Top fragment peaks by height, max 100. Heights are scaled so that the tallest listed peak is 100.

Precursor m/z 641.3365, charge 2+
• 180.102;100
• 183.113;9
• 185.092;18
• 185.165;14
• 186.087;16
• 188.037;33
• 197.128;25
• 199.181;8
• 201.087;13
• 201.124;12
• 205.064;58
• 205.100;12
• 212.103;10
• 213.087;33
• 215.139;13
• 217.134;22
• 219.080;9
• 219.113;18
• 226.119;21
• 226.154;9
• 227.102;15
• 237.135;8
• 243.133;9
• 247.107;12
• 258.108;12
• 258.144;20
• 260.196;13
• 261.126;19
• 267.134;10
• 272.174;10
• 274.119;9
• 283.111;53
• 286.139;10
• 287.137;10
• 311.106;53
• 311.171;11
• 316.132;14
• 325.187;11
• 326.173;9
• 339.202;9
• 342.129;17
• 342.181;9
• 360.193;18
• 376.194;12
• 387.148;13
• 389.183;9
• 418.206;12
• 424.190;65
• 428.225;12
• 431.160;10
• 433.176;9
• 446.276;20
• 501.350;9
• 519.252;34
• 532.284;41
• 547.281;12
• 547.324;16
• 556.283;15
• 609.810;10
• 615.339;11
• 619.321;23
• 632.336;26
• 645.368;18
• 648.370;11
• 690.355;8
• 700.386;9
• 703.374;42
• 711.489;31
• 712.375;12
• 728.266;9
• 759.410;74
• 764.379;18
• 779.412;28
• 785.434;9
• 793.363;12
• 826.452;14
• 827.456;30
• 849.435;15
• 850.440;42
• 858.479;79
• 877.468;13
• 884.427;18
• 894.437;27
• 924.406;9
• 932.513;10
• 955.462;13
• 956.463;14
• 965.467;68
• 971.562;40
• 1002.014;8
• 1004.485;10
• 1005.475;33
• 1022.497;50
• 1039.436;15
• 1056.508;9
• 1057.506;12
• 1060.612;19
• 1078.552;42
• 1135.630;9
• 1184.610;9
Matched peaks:
376.194	y_4
532.284	y_6 +GV
645.368	y_7 +L
759.410	y_8 +N
858.479	y_9 +V
971.562	y_10 +L
311.106	b_2 +M[+15.9949]Y
424.190	b_3 +L
247.107	b_2-CH4SO
360.193	b_3-CH4SO
283.111	a_2
Leading candidate: M[+15.9949]YLVNLGVSGGR (confidence 99%)
Elemental formula: C55H92N16O17S
Theoretical neutral mass: 1280.6547 Da
Error: +2.9 ppm
Bonds covered: 6 of 11
Protein: Peptidoglycan-associated lipoprotein (pal, Q8KEP8)
Protein positions: 127-138
Observed mass: 1280.658 Da

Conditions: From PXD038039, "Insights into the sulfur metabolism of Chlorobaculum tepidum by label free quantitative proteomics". The sample was obtained from Chlorobaculum tepidum TLS. Enzyme: trypsin. The spectra were recorded with HCD fragmentation.